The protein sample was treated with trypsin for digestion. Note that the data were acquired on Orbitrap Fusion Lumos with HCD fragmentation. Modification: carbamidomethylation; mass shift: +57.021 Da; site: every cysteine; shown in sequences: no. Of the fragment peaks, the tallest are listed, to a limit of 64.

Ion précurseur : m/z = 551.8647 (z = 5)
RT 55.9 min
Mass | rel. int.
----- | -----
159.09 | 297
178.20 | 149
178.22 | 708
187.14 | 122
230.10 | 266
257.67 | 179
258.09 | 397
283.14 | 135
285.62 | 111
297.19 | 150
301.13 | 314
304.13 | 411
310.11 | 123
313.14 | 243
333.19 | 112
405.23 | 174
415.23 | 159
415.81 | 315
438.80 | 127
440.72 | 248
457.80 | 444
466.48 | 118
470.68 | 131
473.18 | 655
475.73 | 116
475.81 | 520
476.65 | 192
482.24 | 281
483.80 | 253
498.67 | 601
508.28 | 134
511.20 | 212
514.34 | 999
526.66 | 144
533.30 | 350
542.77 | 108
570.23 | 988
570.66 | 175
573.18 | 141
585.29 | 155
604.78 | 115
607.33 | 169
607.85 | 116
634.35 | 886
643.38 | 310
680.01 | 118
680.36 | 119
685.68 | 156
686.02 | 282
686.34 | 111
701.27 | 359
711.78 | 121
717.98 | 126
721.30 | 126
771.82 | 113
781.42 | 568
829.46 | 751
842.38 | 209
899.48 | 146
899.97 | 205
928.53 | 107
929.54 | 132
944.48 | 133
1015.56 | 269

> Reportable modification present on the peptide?
Nope.

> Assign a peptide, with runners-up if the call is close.
YHGDPMPCPKEETPTSVWEPAKAK
ID confidence: 0.99

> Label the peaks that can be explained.
159.09 (W immonium), 257.67 (y5++), 285.62 (b5++), 297.19 (internal PAK), 301.13 (b2), 310.11 (internal HGD), 405.23 (y11+++), 415.23 (y7++), 470.68 (b8-H2O++), 473.18 (b4), 508.28 (y9++), 514.34 (y5), 570.23 (b5), 585.29 (internal PKEET), 607.33 (y11++), 643.38 (y6), 685.68 (y18+++), 686.02 (y18+++ isotope), 701.27 (b6), 721.30 (b12++), 771.82 (b13++), 829.46 (y7), 899.48 (y16++), 899.97 (y16++ isotope), 928.53 (y8), 1015.56 (y9)

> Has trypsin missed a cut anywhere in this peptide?
Cleavage did not occur after K10 and K22; the total is 2.

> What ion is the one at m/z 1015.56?
Ion: y9. m/z: 1015.56. Corresponds to the last 9 residues (SVWEPAKAK), charge 1+.